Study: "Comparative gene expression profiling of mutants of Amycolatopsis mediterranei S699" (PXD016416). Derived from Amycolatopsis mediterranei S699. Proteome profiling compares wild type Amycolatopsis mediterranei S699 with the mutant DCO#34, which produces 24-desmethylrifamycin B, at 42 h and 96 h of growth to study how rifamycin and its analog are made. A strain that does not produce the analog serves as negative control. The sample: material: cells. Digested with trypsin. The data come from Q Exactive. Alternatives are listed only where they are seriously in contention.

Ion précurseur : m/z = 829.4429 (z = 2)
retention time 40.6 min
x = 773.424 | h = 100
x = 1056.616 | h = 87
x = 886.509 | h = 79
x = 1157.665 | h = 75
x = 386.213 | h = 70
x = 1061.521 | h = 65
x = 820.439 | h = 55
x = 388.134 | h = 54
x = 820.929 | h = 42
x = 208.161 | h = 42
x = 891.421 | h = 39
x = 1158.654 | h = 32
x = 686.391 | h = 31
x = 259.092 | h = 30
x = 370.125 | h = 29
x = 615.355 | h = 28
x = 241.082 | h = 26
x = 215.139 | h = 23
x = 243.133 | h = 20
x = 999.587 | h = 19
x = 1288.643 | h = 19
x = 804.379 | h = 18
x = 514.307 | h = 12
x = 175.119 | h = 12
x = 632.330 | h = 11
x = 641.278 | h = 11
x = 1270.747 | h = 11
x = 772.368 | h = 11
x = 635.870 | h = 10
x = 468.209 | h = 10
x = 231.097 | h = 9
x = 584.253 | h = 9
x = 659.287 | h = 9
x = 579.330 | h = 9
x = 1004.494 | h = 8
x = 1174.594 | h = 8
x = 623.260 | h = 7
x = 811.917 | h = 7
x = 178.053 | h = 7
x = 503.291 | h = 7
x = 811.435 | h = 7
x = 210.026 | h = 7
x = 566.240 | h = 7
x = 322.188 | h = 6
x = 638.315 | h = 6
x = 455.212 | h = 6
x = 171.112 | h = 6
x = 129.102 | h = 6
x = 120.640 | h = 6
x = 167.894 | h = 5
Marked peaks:
175.119: y1 +R
386.213: y3 +PN
514.307: y4 +K
615.355: y5 +T
686.391: y6 +A
773.424: y7 +S
886.509: y8 +L
999.587: y9 +L
1056.616: y10 +G
1157.665: y11 +T
579.330: y11++
1270.747: y12 +L
635.870: y12++
259.092: b2 +EE
388.134: b3 +E
659.287: b6 +LTG
772.368: b7 +L
241.082: b2-H2O
370.125: b3-H2O
584.253: b5-H2O
641.278: b6-H2O
231.097: a2
820.439: precursor-H2O++
820.929: precursor-NH3++
171.112: internal GL
215.139: internal LT
Peptide call: EEELTGLLSATKPNR - firm
Chemical formula: C70H120N20O26 | Theoretical neutral mass: 1656.8683 Da | Precursor mass error: +1.8 ppm | Intensity explained: 71% | Bond coverage: 12 of 14 | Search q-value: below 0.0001 | From protein: DNA-directed RNA polymerase subunit beta (rpoB, Q9L637) | Position in protein: 970-984 | Species: Amycolatopsis mediterranei | Residues the ladder does not order: P13-N14
Another precursor seems to contribute: ELEGGLGLSGDEATGVR (2+, m/z 830.41): b2 243.133, y5 503.291, y6 632.330, y8 804.379, y10 1004.494, y11 1061.521, y14 1288.643